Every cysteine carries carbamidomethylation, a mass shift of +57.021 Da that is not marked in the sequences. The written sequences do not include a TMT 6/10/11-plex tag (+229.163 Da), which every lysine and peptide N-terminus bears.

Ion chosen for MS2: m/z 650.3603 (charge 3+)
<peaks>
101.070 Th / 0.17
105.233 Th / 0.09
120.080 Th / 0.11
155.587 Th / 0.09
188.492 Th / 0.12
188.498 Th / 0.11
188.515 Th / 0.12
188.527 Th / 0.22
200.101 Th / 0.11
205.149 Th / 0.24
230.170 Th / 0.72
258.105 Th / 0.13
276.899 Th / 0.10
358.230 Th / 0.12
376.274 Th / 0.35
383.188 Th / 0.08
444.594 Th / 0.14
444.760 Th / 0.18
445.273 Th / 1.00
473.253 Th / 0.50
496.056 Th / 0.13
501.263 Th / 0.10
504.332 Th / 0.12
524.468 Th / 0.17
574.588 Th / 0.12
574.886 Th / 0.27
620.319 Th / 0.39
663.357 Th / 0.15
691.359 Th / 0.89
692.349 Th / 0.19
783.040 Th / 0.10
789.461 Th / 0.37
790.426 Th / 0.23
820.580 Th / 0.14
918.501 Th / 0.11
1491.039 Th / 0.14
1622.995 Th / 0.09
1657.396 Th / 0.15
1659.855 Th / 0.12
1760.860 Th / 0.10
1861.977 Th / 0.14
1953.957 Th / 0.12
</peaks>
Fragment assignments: y(1) +K (376.274), y(2) +Q (504.332), y(5) +PST (789.461), b(1) +Q (358.230), b(2) +D (473.253), b(3) +F (620.319), b(4) +A (691.359), b(5) +V (790.426), a(4) (663.357), QE internal (258.105), immonium Q (101.070), immonium F (120.080), cleaved tag (230.170)
Possible peptides:
#1 QDFAVQELPSTQK: secure
Modified residues: only the fixed ones | Formula: C81[13C]8H143N19[15N]2O27 | Error: -4.1 ppm | Share of listed intensity explained: 47% | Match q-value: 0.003 | Neutral mass: 1948.059 Da | Residues whose order the peaks leave open: Q6-L8, P9-T11

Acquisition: Sampled organism(s): Sparus aurata. Enzymatic digestion was performed using trypsin. Spectra were acquired by HCD fragmentation.